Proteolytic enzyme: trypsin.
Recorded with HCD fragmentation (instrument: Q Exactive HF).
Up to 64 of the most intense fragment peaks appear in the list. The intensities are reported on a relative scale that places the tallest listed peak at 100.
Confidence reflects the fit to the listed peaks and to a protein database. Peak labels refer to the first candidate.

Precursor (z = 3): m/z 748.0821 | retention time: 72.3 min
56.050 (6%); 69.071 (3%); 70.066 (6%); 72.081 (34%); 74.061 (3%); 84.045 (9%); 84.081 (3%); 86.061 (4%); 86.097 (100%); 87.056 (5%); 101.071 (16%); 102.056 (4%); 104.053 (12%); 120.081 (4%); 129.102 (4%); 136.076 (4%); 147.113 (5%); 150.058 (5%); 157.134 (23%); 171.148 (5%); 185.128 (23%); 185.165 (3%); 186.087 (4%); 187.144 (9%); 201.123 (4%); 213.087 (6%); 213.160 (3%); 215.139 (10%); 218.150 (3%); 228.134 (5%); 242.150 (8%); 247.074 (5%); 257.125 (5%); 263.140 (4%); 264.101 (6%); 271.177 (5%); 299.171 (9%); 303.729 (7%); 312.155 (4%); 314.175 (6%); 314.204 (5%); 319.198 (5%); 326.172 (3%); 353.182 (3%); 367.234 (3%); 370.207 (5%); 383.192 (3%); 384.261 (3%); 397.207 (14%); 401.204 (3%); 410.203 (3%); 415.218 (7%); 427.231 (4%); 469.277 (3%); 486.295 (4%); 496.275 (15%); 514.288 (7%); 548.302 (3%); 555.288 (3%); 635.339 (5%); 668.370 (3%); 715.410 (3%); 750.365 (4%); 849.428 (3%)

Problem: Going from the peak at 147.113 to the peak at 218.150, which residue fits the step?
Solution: The interval measures 71.037 and matches alanine (A), residue mass 71.037.

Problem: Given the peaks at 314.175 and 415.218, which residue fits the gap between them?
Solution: The gap amounts to 101.043; the matching residue is threonine (T) at residue mass 101.048.

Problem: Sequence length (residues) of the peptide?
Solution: Residue count: 22.

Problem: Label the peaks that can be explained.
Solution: 147.113 (y1); 74.061 (y1^2); 218.150 (y2); 319.198 (y3); 548.302 (y5); 635.339 (y6); 750.365 (y7); 849.428 (y8); 185.128 (b2); 314.175 (b3); 415.218 (b4); 514.288 (b5); 129.102 (y1-H2O); 201.123 (y2-NH3); 397.207 (b4-H2O); 496.275 (b5-H2O); 157.134 (a2); 486.295 (a5); 185.165 (internal VL-CO); 186.087 (internal GGA); 213.160 (internal VL); 228.134 (internal LGG); 242.150 (internal LQ); 257.125 (internal QQ); 299.171 (internal LGGA); 370.207 (internal LQQ); 401.204 (internal VVDS); 469.277 (internal QQIV); 72.081 (imm V); 84.045 (imm E-H2O); 84.081 (imm K-NH3); 86.097 (imm L/I); 101.071 (imm Q); 102.056 (imm E)

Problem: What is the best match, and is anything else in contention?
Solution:
1. AIETVLGGALQQIVVDSTQTAK - 99%

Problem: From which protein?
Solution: Chromosome partition protein Smc (smc, A0ABN9YNC5), residues 539 to 560.

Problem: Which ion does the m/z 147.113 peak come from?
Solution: The peak at m/z 147.113 belongs to y1, i.e. the last residue (K), charge 1+.

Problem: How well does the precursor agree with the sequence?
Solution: +1.3 ppm, based on a calculated m/z of 748.0812.